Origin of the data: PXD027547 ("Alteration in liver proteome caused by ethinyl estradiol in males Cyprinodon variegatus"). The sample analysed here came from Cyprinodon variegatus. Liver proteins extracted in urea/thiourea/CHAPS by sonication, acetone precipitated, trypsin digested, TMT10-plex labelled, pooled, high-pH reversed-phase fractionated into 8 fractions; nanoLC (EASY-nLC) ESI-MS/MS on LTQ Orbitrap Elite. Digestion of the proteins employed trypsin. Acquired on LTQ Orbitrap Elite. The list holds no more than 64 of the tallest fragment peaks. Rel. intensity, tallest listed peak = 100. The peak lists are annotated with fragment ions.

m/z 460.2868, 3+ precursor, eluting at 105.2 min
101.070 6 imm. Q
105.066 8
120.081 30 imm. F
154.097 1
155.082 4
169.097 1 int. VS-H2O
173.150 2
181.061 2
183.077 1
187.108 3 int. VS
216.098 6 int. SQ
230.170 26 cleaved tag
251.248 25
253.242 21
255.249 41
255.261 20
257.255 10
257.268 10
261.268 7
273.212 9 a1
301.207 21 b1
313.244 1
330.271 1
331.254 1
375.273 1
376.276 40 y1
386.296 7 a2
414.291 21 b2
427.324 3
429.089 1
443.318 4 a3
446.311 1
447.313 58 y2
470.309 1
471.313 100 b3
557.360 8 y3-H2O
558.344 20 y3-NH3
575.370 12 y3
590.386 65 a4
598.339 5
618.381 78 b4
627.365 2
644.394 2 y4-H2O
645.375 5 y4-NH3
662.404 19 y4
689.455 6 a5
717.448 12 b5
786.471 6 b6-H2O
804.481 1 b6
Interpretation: (+229.16)-ALGFVSQAK(+229.16)
Conf.: secure, 99%
Modifications: a TMT 6/10/11-plex tag on the N-terminus and a TMT 6/10/11-plex tag on K9
Elemental formula: C58[13C]8H109N13[15N]2O16
Mass error: -0.0 ppm
Cleavages seen: 8 of 8
From protein: Aldehyde dehydrogenase 9 family, member A1a, tandem duplicate 2 (A0A3Q2CWT6)
Protein positions: 350-358
Observed mass: 1377.839 Da